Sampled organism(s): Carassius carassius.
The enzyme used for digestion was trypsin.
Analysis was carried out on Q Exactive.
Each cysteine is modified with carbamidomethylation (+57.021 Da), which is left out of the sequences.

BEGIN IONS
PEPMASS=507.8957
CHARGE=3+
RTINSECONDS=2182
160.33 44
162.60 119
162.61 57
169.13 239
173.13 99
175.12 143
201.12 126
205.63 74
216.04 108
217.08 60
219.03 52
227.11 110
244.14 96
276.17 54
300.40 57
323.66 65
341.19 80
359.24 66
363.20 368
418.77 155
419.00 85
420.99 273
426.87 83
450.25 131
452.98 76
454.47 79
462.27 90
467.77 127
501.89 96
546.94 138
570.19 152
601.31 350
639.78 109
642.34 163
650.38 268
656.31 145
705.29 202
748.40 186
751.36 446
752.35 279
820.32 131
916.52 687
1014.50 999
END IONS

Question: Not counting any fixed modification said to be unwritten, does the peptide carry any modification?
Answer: Yes, it is modified: phosphorylation on Y8.

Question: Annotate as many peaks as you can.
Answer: 175.12 is y1; 216.04 is imm Y(ph); 227.11 is b2-NH3; 244.14 is b2; 276.17 is y2; 341.19 is b3; 363.20 is y3; 462.27 is y4; 501.89 is p-H2O³⁺; 601.31 is b5; 705.29 is y5; 820.32 is y6

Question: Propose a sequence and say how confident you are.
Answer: {"SRPPYTDY(+79.97)VSTR": "99%"}

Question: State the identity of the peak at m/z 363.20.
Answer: m/z 363.20 is due to y3, that is, the last 3 residues (STR), charge 1+.

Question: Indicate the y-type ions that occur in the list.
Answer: y1, y2, y3, y4, y5 and y6.